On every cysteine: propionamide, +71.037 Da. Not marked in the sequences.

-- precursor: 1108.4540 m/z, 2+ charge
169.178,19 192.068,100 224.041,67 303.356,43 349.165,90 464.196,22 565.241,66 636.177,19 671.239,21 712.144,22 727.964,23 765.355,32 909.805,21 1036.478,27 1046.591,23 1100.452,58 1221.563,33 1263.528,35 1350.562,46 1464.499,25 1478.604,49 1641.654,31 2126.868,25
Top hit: GQTNCYQSYSTM(+15.99)SITDCR, probability 0.90
Theoretical neutral mass: 2214.8980 Da
Error: -2.1 ppm
Matched intensity: 44%
Cleavages seen: 8 of 17
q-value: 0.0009
Protein: Ribonuclease pancreatic (RNASE1, P61823)
Protein's organism: Bos taurus
Observed mass: 2214.893 Da
Termini: one end was not made by the enzyme
Identified fragments:
y2	349.165
y3	464.196
y4	565.241
y6	765.355
y9	1100.452
y10	1263.528
y11	1350.562
y12	1478.604

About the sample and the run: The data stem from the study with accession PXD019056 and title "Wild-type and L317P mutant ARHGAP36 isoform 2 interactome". The sample under study is from Mus musculus. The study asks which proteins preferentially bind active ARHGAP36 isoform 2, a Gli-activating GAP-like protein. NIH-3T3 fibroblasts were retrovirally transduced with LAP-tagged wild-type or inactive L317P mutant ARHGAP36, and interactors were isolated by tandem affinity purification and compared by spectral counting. Sample conditions: strain: NIH-3T3; material: fibroblast cells; treatment: retroviral transduction of ARHGAP36-LAP; time: 24 hours after transduction; medium: DMEM with 10% calf serum; extract: LAP tandem affinity purification (anti-GFP and S-protein beads), on-bead digest. For digestion, trypsin was used.